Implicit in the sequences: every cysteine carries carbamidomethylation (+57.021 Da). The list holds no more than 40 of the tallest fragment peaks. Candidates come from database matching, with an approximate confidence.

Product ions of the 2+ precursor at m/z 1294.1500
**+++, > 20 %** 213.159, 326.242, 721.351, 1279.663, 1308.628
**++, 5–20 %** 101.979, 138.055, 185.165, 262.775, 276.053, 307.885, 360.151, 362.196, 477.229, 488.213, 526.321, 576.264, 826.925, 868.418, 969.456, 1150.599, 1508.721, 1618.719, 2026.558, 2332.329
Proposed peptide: VILAEFDYKAEPLETFPFDQSK (99%)
Molecular formula: C122H179N25O37
Theoretical neutral mass: 2586.2894 Da
Cleavages seen: 11 of 21
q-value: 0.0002
Fragment ions: 185.165 a2; 213.159 b2; 326.242 b3; 360.151 int PFD; 362.196 y3; 477.229 y4; 488.213 int PFDQ; 526.321 b5; 721.351 y6; 868.418 y7; 969.456 y8; 1150.599 b10; 1279.663 b11; 1308.628 y11; 1508.721 y13

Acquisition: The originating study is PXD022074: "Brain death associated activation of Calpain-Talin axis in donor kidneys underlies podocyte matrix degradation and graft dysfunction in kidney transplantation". Sample organism: Homo sapiens. The digestion used trypsin. Spectra from Q Exactive HF.